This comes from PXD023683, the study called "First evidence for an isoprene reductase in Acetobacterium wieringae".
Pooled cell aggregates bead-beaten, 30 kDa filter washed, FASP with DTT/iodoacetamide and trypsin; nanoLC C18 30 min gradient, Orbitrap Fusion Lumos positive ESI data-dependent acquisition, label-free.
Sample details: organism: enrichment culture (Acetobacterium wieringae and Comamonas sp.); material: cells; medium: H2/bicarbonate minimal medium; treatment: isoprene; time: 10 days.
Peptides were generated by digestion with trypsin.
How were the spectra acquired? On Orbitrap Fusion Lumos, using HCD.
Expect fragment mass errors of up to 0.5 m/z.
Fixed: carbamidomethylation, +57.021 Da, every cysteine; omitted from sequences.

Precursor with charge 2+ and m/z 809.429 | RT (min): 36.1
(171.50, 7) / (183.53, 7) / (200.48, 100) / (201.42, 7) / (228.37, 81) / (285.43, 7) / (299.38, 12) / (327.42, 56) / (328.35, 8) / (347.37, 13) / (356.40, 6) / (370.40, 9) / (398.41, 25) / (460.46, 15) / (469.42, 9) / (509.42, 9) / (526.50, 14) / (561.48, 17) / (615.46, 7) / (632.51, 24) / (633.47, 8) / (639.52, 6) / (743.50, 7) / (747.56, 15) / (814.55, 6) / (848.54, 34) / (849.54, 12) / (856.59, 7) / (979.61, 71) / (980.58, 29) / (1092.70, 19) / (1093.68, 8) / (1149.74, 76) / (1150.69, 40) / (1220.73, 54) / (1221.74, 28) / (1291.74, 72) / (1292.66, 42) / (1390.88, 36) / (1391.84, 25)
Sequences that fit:
1. NIVAAGIMTDATLAEK	very high
Modifications: none
Theoretical neutral mass: 1616.8444 Da
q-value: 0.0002
Measured neutral mass: 1616.843 Da
What each peak is:
347.37	y3
460.46	y4
561.48	y5
632.51	y6
747.56	y7
848.54	y8
979.61	y9
1092.70	y10
1149.74	y11
1220.73	y12
1291.74	y13
1390.88	y14
228.37	b2
327.42	b3
398.41	b4
469.42	b5
526.50	b6
639.52	b7
615.46	y6-NH3
743.50	y15-H2O²⁺
509.42	b6-NH3
200.48	a2
299.38	a3
370.40	a4
633.47	y6 isotope
849.54	y8 isotope
980.58	y9 isotope
1093.68	y10 isotope
1150.69	y11 isotope
1221.74	y12 isotope
1292.66	y13 isotope
1391.84	y14 isotope